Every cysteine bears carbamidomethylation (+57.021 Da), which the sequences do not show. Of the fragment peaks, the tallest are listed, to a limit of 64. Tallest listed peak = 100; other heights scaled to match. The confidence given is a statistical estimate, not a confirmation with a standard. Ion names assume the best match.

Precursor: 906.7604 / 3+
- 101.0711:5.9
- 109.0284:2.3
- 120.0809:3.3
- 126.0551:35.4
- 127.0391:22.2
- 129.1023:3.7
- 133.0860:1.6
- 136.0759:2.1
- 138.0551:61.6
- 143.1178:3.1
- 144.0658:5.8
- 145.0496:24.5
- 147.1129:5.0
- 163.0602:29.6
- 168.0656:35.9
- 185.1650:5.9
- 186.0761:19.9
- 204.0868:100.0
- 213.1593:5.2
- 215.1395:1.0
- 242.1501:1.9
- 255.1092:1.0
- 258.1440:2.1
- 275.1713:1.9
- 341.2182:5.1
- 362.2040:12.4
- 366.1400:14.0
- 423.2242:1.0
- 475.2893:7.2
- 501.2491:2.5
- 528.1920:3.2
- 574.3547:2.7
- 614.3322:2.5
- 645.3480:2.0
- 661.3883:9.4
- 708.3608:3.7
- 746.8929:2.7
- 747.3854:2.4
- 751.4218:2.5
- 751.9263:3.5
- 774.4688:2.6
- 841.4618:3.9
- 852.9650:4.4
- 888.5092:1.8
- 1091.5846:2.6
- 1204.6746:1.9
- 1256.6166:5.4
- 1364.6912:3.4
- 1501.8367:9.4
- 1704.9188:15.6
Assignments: y1 +K at 147.1129, y2 +Q at 275.1713, y3 +S at 362.2040, y4 +L at 475.2893, y5 +V at 574.3547, y6 +S at 661.3883, y7 +I at 774.4688, y8 +N at 888.5092, y11++ +QCL at 645.3480, b2 +VL at 213.1593, b3 +Q at 341.2182, b4 +C at 501.2491, b5 +L at 614.3322, b7 +NI at 841.4618, y1-H2O at 129.1023, y2-NH3 at 258.1440, a2 at 185.1650, ox HexNAc fragment at 138.0551, ox HexNAc fragment at 144.0658, ox HexNAc-2H2O at 168.0656, ox HexNAc-H2O at 186.0761, ox HexNAc at 204.0868, ox HexHexNAc at 366.1400, ox Hex2HexNAc at 528.1920, Y0++ at 751.4218, Y1++ at 852.9650, Y0 at 1501.8367, Y1 at 1704.9188, int(LQ) at 242.1501, Q immonium at 101.0711, Y0++ M+1 at 751.9263
Peptide: VLQCLN[+1216.4229]ISVLSQK
Conf.: probable
Close rivals: n/a
Modified residues: an N-glycan of composition HexNAc2Hex5 on N6 | Formula: C111H192N20O55S | Bond coverage: 11 of 12 | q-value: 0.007 | Organism: Homo sapiens | Precursor neutral mass: 2717.259 Da | Order not shown by the fragments: V1-L2

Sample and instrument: Taxonomy: Homo sapiens. Recorded for this sample: material: skin stratum corneum (tape strip); clinical group: actinic keratosis lesion. Digested with trypsin. The instrument was Q Exactive, and the fragmentation method was HCD.